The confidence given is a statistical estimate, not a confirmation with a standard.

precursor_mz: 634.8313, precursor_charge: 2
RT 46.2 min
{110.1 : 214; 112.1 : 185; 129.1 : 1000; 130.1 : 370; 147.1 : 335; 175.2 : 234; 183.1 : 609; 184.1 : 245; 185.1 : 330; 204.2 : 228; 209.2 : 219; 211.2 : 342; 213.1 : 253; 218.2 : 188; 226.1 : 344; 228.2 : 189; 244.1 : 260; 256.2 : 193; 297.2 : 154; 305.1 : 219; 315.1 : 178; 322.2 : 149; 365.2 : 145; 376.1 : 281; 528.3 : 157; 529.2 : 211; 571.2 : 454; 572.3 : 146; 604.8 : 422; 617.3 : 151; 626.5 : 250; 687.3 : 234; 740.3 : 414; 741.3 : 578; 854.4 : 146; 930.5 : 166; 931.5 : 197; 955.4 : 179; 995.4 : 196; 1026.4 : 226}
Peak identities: 129.1 y(1)-H2O | 741.3 b(7) | 740.3 y(6) | 226.1 b(2)-H2O | 147.1 y(1) | 244.1 b(2) | 529.2 b(5) | 218.2 y(2) | 315.1 b(3) | 528.3 y(4) | 297.2 b(3)-H2O | 322.2 y(5)²⁺ | 365.2 y(3)
Top hit: DKATIPDYFAK
Chance of being right: 0.99
PTMs: none
Chemical formula: C59H89N13O18
Observed mass: 1267.648 Da
Residues the ladder does not order: D1-K2, T4-I5

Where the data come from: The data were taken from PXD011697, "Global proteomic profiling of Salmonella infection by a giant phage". Sample organism: Salmonella phage SPN3US. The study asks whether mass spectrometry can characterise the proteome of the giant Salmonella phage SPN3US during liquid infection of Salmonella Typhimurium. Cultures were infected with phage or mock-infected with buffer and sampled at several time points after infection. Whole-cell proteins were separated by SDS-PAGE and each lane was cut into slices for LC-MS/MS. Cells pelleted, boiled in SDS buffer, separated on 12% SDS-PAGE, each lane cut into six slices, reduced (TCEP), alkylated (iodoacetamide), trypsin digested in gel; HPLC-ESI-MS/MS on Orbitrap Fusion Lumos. Sample details: material: cells; medium: M9CA medium with glucose. The digesting enzyme was trypsin. The mass spectrometer used for acquisition was Orbitrap Fusion Lumos. Low-resolution MS/MS; allow 0.5 m/z on fragment masses.